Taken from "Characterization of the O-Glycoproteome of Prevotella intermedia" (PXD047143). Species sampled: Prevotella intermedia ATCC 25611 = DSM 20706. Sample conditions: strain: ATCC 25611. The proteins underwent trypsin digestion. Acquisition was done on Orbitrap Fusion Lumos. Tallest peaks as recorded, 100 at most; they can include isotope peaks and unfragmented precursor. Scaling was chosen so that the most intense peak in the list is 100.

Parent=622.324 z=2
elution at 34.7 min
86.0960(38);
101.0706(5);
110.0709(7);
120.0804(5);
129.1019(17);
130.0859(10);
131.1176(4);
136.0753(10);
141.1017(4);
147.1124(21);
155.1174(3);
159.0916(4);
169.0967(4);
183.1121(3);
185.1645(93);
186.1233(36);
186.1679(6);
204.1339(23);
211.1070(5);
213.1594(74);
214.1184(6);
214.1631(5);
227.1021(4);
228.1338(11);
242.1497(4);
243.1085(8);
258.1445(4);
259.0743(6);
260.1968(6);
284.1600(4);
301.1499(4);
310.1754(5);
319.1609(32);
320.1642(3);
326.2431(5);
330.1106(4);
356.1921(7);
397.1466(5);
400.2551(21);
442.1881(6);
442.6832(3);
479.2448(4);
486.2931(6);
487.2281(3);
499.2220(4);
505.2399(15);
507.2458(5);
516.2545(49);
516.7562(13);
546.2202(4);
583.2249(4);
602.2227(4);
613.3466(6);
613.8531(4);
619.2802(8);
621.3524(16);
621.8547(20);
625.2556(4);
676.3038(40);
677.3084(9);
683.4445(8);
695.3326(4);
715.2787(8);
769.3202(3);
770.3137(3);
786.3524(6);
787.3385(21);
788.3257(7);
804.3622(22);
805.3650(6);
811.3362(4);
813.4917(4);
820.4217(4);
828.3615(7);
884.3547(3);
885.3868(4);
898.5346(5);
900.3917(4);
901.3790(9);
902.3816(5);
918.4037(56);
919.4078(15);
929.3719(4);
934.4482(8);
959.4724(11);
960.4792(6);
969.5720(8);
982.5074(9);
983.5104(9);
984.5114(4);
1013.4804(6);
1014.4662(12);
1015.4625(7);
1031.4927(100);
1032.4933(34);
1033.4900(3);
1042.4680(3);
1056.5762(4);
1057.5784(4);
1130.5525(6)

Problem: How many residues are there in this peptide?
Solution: Residue count: 11.

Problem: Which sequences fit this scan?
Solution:
#1 LVLNQGNWDGK: 99%

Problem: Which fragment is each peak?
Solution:
imm L/I	86.0960
imm Q	101.0706
y1-H2O	129.1019
y1-NH3	130.0859
y1	147.1124
imm W	159.0916
a2	185.1645
y2-H2O	186.1233
a2 isotope	186.1679
y2	204.1339
b2	213.1594
b2 isotope	214.1631
internal LN	228.1338
internal NQ	243.1085
y3-H2O	301.1499
y3	319.1609
y3 isotope	320.1642
b3	326.2431
internal LNQ	356.1921
y4-H2O	487.2281
y4	505.2399
y9-H2O 2+	507.2458
y5	619.2802
y6	676.3038
y6 isotope	677.3084
y7-H2O	786.3524
y7-NH3	787.3385
y7	804.3622
y7 isotope	805.3650
y8-H2O	900.3917
y8-NH3	901.3790
y8-NH3 isotope	902.3816
y8	918.4037
y8 isotope	919.4078
y9-H2O	1013.4804
y9-NH3	1014.4662
y9-NH3 isotope	1015.4625
y9	1031.4927
y9 isotope	1032.4933
y9 2nd isotope	1033.4900
y10	1130.5525

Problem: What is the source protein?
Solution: Beta-lactamase class C (PI172_1725, A0AAD1F7P6), residues 291 to 301; the same sequence is also encoded elsewhere (other genes: 1).

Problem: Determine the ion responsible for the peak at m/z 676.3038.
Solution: You are looking at y6 at m/z 676.3038, which corresponds to the last 6 residues (GNWDGK), charge 1+.

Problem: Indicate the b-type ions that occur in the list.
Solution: b2 and b3.